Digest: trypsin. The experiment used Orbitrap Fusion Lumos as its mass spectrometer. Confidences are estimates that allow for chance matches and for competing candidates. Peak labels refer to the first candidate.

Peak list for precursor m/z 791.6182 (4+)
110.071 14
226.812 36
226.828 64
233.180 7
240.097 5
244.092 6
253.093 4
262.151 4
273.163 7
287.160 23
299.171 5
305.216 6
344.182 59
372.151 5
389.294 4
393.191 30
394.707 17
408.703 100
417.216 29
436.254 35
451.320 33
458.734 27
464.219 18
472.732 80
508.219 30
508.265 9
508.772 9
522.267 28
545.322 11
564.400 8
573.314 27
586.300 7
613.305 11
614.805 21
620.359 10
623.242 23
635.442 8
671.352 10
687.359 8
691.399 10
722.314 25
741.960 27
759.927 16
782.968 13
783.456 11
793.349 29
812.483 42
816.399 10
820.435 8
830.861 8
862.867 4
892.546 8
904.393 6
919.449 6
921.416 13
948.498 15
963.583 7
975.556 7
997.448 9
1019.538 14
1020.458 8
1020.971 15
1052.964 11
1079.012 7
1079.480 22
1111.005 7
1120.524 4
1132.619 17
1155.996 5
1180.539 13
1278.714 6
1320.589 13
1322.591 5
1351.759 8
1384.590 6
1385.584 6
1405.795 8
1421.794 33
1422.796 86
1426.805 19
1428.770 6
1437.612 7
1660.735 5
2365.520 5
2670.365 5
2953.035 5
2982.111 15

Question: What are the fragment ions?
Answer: {"408.703": "b4²⁺", "472.732": "b5²⁺", "344.182": "b3²⁺", "436.254": "b1", "393.191": "y3", "508.219": "y4", "793.349": "y7", "522.267": "b6²⁺", "573.314": "b2", "722.314": "y6", "287.160": "b2²⁺", "623.242": "y5", "1079.480": "y10", "614.805": "b8²⁺", "464.219": "b5-NH3²⁺", "110.071": "imm(H)", "921.416": "y8", "1180.539": "y11", "1320.589": "y13-CH4SO", "545.322": "a2", "816.399": "b4", "671.352": "b9²⁺", "687.359": "b3", "586.300": "b7²⁺", "305.216": "intact tag", "244.092": "NE internal", "1385.584": "y13+i", "1384.590": "y13", "299.171": "QGL internal", "372.151": "NEQ internal", "253.093": "HD internal", "262.151": "y2"}

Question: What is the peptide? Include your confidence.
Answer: (tmtpro)-MHNEQVQGLVSHDGM(ox)TGTQAVDDMSR (99%)

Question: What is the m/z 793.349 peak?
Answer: It is y7 at m/z 793.349: the last 7 residues (AVDDMSR), charge 1+.

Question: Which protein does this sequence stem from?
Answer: NADH-quinone oxidoreductase subunit B (nuoB, Q6MIR4), residues 1 to 26.

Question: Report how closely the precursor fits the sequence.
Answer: The computed m/z is 791.6186; the error is therefore -0.5 ppm.

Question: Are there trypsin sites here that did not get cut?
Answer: Zero.